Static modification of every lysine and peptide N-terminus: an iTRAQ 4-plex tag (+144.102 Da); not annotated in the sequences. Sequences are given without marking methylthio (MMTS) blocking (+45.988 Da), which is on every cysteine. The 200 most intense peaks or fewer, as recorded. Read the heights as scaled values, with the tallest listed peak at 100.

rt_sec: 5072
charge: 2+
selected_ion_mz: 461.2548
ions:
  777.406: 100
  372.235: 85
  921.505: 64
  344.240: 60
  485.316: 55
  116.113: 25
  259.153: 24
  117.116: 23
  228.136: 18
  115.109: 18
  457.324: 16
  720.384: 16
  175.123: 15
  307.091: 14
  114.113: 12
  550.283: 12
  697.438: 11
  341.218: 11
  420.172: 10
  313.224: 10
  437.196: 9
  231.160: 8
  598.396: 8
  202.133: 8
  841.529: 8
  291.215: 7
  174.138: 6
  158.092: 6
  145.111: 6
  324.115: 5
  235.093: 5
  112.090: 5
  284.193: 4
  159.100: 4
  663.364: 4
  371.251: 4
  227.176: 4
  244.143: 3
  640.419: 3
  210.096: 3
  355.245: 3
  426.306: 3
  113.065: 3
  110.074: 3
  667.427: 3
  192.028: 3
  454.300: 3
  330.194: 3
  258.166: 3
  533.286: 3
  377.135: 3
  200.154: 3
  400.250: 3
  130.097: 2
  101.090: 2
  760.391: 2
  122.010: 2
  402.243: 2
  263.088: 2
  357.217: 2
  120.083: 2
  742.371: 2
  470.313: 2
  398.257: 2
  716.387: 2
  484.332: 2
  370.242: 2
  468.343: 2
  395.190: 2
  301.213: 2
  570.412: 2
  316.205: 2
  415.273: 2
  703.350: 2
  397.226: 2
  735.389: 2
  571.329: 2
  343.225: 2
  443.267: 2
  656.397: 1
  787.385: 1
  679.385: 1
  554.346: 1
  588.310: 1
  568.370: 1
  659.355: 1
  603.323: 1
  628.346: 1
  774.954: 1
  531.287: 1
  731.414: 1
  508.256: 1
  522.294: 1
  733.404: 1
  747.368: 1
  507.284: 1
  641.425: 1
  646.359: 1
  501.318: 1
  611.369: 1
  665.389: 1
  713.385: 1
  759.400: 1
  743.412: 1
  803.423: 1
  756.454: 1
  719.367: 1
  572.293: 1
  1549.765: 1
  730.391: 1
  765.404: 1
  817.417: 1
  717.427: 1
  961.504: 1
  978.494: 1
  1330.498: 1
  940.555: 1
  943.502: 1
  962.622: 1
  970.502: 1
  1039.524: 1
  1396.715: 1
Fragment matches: y2 = 324.115, y3 = 437.196, y4 = 550.283, y5 = 663.364, y6 = 720.384, b1 = 202.133, b2 = 259.153, b3 = 372.235, b4 = 485.316, b5 = 598.396, y1-NH3 = 158.092, y2-NH3 = 307.091, y3-NH3 = 420.172, y6-NH3 = 703.350, a1 = 174.138, a2 = 231.160, a3 = 344.240, a4 = 457.324, precursor = 921.505, internal-LI = 227.176, internal-LC-CO = 235.093, internal-LC = 263.088, internal-GLI = 284.193, whole tag = 145.111, tag reporter = 114.113, tag reporter = 115.109, tag reporter = 116.113, tag reporter = 117.116
Suggested sequence: GGLILCR
Posterior probability: 0.99
Modified residues: only the fixed ones
Calculated mass: 920.5058 Da
Intensity explained: 61%
Bonds covered: 5 of 6
Taxon: Acidithiobacillus ferrooxidans
Measured neutral mass: 920.495 Da
Stretches of unproven order: C6-R7

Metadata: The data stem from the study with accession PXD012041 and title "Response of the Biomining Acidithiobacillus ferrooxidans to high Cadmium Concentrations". Species: Acidithiobacillus ferrooxidans ATCC 53993. The sample: strain: ATCC 53993; material: cells; itraq mix: control (114), adapted to 100 mM CdSO4 (115), 60 min shock in 75 mM CdSO4 (116). Digestion of the proteins employed trypsin. Mass spectrometer: TripleTOF 5600.